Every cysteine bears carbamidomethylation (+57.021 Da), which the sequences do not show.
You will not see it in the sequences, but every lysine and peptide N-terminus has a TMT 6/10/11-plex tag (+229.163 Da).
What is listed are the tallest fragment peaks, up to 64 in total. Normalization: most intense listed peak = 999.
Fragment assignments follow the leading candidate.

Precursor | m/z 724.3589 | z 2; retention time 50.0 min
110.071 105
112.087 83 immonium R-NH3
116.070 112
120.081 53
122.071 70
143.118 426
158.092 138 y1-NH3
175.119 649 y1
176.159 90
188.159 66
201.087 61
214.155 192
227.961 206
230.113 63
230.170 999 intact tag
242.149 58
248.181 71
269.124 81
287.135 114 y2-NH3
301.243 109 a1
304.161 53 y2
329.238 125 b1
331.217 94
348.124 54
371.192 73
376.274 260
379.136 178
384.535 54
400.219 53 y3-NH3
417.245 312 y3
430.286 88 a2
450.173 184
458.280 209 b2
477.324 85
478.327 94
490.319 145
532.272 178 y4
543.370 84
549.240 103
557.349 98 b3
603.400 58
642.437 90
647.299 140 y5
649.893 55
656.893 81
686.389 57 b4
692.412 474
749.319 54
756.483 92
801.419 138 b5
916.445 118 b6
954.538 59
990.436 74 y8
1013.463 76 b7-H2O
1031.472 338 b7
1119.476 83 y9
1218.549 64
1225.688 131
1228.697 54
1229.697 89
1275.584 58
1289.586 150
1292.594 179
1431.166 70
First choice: VEVEDDDLER
ID confidence: 0.99
Molecular formula: C57[13C]4H99N14[15N]O25 | Precursor mass error: -0.6 ppm | Residues whose order the peaks leave open: none

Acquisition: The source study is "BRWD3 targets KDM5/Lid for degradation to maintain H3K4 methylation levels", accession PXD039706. Biological source: Drosophila melanogaster. Digestion: trypsin. Instrument used: Orbitrap Fusion. Fragmentation used: HCD.